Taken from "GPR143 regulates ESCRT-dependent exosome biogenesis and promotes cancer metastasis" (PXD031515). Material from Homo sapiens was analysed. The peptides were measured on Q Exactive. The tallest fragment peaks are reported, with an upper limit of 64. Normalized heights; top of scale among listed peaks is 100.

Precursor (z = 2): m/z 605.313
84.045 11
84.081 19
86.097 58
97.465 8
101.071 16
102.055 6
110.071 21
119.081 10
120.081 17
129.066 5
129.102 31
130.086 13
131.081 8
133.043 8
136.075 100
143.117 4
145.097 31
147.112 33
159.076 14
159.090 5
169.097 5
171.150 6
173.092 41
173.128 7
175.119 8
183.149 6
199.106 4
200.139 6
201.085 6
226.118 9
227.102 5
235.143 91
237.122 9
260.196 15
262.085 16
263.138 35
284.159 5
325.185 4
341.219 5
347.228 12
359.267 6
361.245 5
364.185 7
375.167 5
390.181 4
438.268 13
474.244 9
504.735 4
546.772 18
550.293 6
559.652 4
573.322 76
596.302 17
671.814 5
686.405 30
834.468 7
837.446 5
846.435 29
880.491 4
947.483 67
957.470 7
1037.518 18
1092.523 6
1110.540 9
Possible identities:
1. VYTC(cam)LPESLK, 0.99
Measured neutral mass: 1208.611 Da
Fragment matches:
84.045 11 Imm-E-H2O
84.081 19 Imm-K-NH3
86.097 58 Imm-L/I
97.465 8 none
101.071 16 none
102.055 6 Imm-E
110.071 21 none
119.081 10 none
120.081 17 none
129.066 5 none
129.102 31 y1-H2O
130.086 13 y1-NH3
131.081 8 none
133.043 8 Imm-C(cam)
136.075 100 Imm-Y
143.117 4 none
145.097 31 none
147.112 33 y1
159.076 14 none
159.090 5 none
169.097 5 none
171.150 6 none
173.092 41 none
173.128 7 none
175.119 8 none
183.149 6 none
199.106 4 internal PE-CO
200.139 6 none
201.085 6 none
226.118 9 none
227.102 5 internal PE
235.143 91 a2
237.122 9 none
260.196 15 y2
262.085 16 internal TC(cam)
263.138 35 b2
284.159 5 none
325.185 4 none
341.219 5 none
347.228 12 y3
359.267 6 none
361.245 5 none
364.185 7 b3
375.167 5 internal TC(cam)L
390.181 4 none
438.268 13 none
474.244 9 y8(2+)
504.735 4 none
546.772 18 y9-H2O(2+)
550.293 6 none
559.652 4 none
573.322 76 y5
596.302 17 precursor-H2O(2+)
671.814 5 none
686.405 30 y6
834.468 7 none
837.446 5 none
846.435 29 y7
880.491 4 none
947.483 67 y8
957.470 7 none
1037.518 18 none
1092.523 6 none
1110.540 9 y9